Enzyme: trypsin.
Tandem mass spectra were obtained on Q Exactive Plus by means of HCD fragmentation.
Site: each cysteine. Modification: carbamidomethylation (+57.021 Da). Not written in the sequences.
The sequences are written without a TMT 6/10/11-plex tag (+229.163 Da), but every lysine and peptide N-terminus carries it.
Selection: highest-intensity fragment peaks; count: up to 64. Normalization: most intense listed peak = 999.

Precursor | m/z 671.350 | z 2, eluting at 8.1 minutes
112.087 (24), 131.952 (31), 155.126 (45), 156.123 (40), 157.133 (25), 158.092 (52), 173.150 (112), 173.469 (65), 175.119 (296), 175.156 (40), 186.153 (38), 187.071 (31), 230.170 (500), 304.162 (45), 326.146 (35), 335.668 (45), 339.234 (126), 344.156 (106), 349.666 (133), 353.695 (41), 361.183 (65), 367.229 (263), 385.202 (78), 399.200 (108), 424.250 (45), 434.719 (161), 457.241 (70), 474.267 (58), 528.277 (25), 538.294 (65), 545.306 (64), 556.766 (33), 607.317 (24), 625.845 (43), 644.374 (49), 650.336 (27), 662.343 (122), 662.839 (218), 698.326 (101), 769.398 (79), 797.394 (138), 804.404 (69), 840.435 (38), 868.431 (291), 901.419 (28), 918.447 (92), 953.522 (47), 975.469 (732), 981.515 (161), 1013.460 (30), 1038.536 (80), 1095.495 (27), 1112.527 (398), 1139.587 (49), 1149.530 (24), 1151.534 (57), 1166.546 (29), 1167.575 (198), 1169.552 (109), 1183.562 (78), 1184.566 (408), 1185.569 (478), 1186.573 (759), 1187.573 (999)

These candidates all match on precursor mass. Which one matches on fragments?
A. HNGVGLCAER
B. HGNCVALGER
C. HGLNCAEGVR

Chosen: B (HGNCVALGER). Count of matched b and y ions: 8 for A, 20 for B and 6 for C.

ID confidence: 0.99
Marked peaks: imm R-NH3 (112.087), y(1)-NH3 (158.092), y(1) (175.119), internal GE (187.071), cleaved tag (230.170), y(2) (304.162), a(1) (339.234), y(3)-NH3 (344.156), y(3) (361.183), b(1) (367.229), b(5) 2+ (399.200), b(2) (424.250), b(6) 2+ (434.719), y(4)-NH3 (457.241), y(4) (474.267), y(5)-NH3 (528.277), b(3) (538.294), y(5) (545.306), y(6) (644.374), parent-H2O 2+ (662.343), parent-NH3 2+ (662.839), b(4) (698.326), a(5) (769.398), b(5) (797.394), y(7) (804.404), a(6) (840.435), b(6) (868.431), y(8)-NH3 (901.419), y(8) (918.447), a(7) (953.522), y(9) (975.469), b(7) (981.515), b(8) (1038.536), a(9) (1139.587), b(9) (1167.575)